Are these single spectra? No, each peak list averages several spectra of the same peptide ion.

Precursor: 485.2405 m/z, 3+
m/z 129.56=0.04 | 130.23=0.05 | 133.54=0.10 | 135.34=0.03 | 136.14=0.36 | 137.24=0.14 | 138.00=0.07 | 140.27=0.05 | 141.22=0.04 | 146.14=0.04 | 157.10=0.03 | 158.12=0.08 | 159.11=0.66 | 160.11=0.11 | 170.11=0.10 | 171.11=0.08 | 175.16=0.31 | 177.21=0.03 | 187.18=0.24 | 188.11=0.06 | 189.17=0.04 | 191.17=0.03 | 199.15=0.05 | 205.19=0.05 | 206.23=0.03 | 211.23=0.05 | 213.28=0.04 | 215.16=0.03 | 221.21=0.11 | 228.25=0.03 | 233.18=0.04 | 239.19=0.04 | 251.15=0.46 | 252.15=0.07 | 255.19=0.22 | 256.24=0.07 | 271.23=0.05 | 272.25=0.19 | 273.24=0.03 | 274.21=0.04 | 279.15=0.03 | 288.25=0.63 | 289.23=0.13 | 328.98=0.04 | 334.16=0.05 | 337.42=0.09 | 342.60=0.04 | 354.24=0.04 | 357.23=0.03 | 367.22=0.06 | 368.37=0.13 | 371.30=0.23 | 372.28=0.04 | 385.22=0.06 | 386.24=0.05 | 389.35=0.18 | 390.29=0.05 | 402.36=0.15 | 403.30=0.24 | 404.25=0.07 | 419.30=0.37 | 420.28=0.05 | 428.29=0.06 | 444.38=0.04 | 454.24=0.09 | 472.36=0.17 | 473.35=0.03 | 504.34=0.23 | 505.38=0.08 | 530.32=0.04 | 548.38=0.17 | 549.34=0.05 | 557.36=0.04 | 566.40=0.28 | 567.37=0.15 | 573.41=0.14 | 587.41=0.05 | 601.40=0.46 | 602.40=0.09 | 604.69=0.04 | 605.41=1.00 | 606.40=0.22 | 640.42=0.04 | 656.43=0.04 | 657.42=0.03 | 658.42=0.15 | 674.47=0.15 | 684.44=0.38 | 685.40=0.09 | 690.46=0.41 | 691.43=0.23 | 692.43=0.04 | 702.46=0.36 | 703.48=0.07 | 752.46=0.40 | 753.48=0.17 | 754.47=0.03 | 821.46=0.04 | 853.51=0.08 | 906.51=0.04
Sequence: RVDTETFGEFPR (confidence 99%)
Modifications: none; Molecular formula: C64H96N18O21; Monoisotopic mass: 1452.6997 Da; Matched intensity: 41%; Residues whose order the peaks leave open: R1-D3
Assigned peaks: y1 175.16, y2 272.25, y3 419.30, y4 548.38, y5 605.41, y6 752.46, y7 853.51, b3 371.30, b4 472.36, b5 601.40, b6 702.46, b8 906.51, y2-NH3 255.19, y4-H2O 530.32, y5-H2O 587.41, b3-NH3 354.24, b6-H2O 684.44, a2 228.25, a5 573.41, b3 isotope 372.28, y3 isotope 420.28, b4 isotope 473.35, y4 isotope 549.34, b5 isotope 602.40, y5 isotope 606.40, b6-H2O isotope 685.40, b6 isotope 703.48, y6 isotope 753.48

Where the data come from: Sample origin: Zea mays. These are HCD spectra. Fragment m/z values are accurate only to about 0.5.